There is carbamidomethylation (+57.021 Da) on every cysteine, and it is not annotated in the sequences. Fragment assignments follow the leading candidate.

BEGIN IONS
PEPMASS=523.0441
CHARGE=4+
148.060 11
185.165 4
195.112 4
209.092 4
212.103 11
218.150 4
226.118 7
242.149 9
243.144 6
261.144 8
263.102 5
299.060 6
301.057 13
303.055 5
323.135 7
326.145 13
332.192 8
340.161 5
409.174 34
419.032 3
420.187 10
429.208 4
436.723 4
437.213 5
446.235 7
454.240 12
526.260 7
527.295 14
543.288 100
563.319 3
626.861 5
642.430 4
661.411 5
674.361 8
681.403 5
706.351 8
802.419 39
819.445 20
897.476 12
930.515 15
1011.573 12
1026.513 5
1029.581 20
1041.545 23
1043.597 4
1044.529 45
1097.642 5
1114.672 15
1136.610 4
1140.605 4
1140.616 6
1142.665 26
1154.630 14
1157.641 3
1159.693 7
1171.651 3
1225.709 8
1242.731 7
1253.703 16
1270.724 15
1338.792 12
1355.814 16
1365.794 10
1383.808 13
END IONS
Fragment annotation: 218.150 = y2 +KA, 332.192 = y3 +N, 446.235 = y4 +N, 543.288 = y5 +P, 706.351 = y6 +Y, 527.295 = b5, 674.361 = b6 +F, 802.419 = b7 +Q, 930.515 = b8 +K, 1029.581 = b9 +V, 1142.665 = b10 +L, 1270.724 = b11 +Q, 1383.808 = b12 +L, 429.208 = y4-NH3, 526.260 = y5-NH3, 1011.573 = b9-H2O, 563.319 = b10-NH3^2+, 1253.703 = b11-NH3, 626.861 = b11-H2O^2+, 1365.794 = b12-H2O, 1114.672 = a10, 1242.731 = a11, 1355.814 = a12, 212.103 = int(PN), 242.149 = int(LQ), 243.144 = int(NK), 263.102 = int(DF), 326.145 = int(PNN), 454.240 = int(PNNK)
Proposed sequence: LARADFQKVLQLYPNNKA (almost certain, 99%)
Modifications: none; Calculated monoisotopic mass: 2088.1480 Da; Precursor error: -0.3 ppm; Share of listed intensity explained: 57%; Bonds covered: 12 of 17; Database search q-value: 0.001; Cleavage: one end was not made by the enzyme; Residues the ladder does not order: L1-D5, K17-A18

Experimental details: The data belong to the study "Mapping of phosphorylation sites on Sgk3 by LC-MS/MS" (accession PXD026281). Organism: Homo sapiens. Conditions of this sample: strain: HEK 293T cells (expression host); material: purified recombinant Sgk3 protein; extract: GluC digest. The digesting enzyme was Glu-C. Recorded on Q Exactive. These are deconvoluted peaks, so an ion of higher charge, the precursor included, can appear at its 1+ m/z.